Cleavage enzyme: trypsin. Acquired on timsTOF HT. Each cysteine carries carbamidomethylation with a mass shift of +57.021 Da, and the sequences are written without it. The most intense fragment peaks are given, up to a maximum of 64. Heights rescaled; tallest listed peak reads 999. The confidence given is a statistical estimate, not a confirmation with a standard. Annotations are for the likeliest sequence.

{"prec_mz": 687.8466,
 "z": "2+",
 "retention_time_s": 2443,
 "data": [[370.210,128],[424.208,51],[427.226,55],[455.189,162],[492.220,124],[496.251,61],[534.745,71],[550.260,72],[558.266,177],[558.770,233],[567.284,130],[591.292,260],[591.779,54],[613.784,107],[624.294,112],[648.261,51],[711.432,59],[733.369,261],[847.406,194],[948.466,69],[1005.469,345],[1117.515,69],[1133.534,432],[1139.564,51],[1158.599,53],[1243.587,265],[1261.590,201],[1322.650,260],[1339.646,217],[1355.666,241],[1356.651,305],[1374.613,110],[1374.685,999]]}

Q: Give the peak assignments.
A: 492.220 = y4 | 591.292 = y5 | 733.369 = y7 | 847.406 = y8 | 424.208 = y8^2 | 948.466 = y9 | 1005.469 = y10 | 1133.534 = y11 | 1261.590 = y12 | 370.210 = b3 | 427.226 = b4 | 558.266 = y11-H2O^2 | 558.770 = y11-NH3^2 | 1243.587 = y12-H2O | 1374.685 = p

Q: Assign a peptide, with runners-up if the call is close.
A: {"LQQGTNAAVDAMR": "almost certain, 99%"}

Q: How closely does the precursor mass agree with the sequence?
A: We calculate m/z 687.8434, so the error is +4.7 ppm.

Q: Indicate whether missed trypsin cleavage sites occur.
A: None.

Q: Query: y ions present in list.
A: y4, y5, y7, y8, y9, y10, y11 and y12.